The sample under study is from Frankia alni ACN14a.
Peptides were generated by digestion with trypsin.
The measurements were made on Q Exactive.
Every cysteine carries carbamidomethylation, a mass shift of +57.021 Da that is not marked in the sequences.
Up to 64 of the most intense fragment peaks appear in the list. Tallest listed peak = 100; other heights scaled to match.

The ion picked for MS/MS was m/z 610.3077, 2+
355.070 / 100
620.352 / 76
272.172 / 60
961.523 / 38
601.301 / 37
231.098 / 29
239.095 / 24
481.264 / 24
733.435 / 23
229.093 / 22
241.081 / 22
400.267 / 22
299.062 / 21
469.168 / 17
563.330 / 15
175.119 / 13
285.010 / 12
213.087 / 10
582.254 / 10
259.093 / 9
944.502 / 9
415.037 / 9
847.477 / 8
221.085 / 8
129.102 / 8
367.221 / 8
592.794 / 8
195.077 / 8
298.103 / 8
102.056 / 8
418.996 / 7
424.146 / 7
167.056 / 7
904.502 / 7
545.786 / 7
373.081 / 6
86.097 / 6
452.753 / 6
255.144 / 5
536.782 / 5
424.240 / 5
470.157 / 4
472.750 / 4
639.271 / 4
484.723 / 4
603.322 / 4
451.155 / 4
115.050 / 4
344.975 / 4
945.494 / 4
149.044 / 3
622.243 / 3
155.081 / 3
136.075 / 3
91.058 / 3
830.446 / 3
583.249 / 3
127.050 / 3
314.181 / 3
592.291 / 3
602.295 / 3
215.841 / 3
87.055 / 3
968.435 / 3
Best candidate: EEGGNLGYKPR
Estimated confidence: 99%
Mods: none; Bond coverage: 10 of 10; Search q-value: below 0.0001; Neutral mass: 1218.601 Da
Fragment assignments: 175.12 y1, 272.17 y2, 400.27 y3, 563.33 y4, 620.35 y5, 733.44 y6, 367.22 y6^2, 847.48 y7, 424.24 y7^2, 904.50 y8, 452.75 y8^2, 961.52 y9, 481.26 y9^2, 545.79 y10^2, 259.09 b2, 255.14 y2-17, 603.32 y5-17, 830.45 y7-17, 944.50 y9-17, 472.75 y9-17^2, 536.78 y10-18^2, 241.08 b2-18, 298.10 b3-18, 469.17 b5-18, 470.16 b5-17, 582.25 b6-18, 639.27 b7-18, 102.06 a1, 231.10 a2, 601.30 precursor-18^2, 115.05 internal GG, 229.09 internal GGN, 86.10 L/I immonium, 87.06 N immonium, 136.08 Y immonium